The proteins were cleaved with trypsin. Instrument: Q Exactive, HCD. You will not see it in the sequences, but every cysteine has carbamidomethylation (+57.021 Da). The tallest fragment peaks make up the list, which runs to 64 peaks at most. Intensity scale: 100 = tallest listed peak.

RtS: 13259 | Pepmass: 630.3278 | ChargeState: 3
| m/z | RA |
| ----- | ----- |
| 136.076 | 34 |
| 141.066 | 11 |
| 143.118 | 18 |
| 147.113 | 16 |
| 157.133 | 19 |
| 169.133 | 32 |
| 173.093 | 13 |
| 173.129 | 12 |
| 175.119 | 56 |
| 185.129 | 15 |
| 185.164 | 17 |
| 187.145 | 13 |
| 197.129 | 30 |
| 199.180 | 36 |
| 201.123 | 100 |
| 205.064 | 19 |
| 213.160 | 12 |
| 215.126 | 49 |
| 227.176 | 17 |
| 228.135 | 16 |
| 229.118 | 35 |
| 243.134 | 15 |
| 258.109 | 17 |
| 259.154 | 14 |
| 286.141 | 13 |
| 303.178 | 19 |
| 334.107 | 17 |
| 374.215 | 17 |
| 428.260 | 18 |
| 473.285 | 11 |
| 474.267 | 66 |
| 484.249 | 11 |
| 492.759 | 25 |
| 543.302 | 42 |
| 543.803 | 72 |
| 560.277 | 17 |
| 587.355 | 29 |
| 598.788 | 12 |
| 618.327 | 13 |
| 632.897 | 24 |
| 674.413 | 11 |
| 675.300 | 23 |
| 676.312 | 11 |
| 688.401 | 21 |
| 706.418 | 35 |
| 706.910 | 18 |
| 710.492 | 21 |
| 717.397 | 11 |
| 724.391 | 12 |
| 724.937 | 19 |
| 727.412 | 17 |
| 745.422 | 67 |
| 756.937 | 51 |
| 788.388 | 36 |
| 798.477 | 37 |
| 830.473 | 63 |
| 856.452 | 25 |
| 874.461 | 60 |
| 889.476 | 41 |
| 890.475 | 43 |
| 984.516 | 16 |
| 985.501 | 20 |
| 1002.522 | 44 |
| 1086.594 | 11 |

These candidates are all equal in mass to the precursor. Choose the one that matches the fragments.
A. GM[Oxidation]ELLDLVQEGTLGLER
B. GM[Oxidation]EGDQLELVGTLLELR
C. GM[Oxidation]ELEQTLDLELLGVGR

Option: A; peptide: GM[Oxidation]ELLDLVQEGTLGLER.

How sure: 99%
Fragment matches:
141.066  b(2)-64
175.119  y(1)
205.064  b(2)
334.107  b(3)
474.267  y(4)
492.759  y(9)-18^2
560.277  b(5)
587.355  y(5)
675.300  b(6)
688.401  y(6)
724.391  b(7)-64
727.412  y(7)-18
745.422  y(7)
788.388  b(7)
856.452  y(8)-18
874.461  y(8)
984.516  y(9)-18
985.501  y(9)-17
1002.522  y(9)